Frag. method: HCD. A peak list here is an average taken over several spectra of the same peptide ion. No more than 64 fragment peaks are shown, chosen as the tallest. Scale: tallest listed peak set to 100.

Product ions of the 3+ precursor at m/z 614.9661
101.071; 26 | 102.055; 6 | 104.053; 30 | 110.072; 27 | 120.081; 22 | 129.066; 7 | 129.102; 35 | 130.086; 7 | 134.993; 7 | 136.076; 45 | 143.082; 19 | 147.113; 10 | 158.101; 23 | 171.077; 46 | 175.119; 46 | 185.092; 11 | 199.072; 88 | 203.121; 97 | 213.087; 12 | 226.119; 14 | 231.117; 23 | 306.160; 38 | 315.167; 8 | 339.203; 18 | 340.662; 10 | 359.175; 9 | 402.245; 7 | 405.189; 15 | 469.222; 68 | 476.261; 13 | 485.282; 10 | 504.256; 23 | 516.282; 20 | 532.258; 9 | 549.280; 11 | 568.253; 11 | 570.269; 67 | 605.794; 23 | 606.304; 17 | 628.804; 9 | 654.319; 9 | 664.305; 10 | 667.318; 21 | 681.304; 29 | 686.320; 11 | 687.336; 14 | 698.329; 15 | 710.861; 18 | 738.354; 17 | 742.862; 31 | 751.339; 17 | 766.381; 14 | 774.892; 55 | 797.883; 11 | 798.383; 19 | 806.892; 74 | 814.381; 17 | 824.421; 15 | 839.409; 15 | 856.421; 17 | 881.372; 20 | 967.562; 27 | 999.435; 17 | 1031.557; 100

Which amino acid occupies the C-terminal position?
It is arginine (R).

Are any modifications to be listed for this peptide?
Yes, the peptide has oxidation on M12.

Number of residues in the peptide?
A total of 15 residues.

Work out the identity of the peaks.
[(101.071, "imm. Q"), (104.053, "imm. M"), (136.076, "imm. Y"), (175.119, "y(1)"), (203.121, "a(2)"), (231.117, "b(2)"), (359.175, "b(3)"), (402.245, "y(3)"), (469.222, "y(8)(2+)"), (485.282, "y(4)-64"), (532.258, "y(4)-17"), (549.280, "y(4)"), (628.804, "y(10)(2+)"), (654.319, "y(11)-64(2+)"), (664.305, "y(5)"), (686.320, "y(11)(2+)"), (687.336, "y(6)-64"), (710.861, "y(12)-64(2+)"), (742.862, "y(12)(2+)"), (751.339, "y(6)"), (774.892, "y(13)-64(2+)"), (797.883, "y(13)-18(2+)"), (798.383, "y(13)-17(2+)"), (806.892, "y(13)(2+)"), (824.421, "y(14)-64(2+)"), (856.421, "y(14)(2+)")]

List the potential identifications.
#1 MVQLDRYSVSDM[Oxidation]INR	0.99

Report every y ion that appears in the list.
y1, y3, y4, y5, y6, y8, y10, y11, y12, y13 and y14.

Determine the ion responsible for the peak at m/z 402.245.
m/z 402.245, ion y(3), the last 3 residues (INR), charge 1+.